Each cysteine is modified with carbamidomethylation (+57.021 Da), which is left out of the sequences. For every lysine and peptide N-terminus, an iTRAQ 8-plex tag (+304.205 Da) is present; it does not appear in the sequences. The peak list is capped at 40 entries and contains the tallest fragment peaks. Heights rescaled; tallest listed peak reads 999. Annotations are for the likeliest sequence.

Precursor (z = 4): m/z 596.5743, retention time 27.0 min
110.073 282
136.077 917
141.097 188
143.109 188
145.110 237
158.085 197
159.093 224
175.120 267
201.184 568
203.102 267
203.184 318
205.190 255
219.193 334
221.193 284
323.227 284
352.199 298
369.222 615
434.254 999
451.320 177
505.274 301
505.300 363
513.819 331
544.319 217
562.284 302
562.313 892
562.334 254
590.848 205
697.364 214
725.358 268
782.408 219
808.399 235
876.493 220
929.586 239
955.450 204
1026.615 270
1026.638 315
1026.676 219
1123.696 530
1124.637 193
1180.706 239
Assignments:
434.254	b1
136.077	immonium Y
562.313	b3
369.222	y3
1123.696	y7
505.300	b2
513.819	y6++
1026.638	y6
352.199	y3-NH3
175.120	y1
929.586	y5
1180.706	y8
808.399	b5-H2O
590.848	y8++
955.450	b6
Candidate sequences:
1) EAGYTEFTGPPQKPPR (confident, 99%)
Theoretical neutral mass: 2382.2793 Da
Precursor error: -4.7 ppm
Intensity explained: 51%

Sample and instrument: Species sampled: Felis catus. Conditions of this sample: time: 7 days post-infection. Proteins were subjected to digestion with trypsin. The peptides were measured on TripleTOF 5600.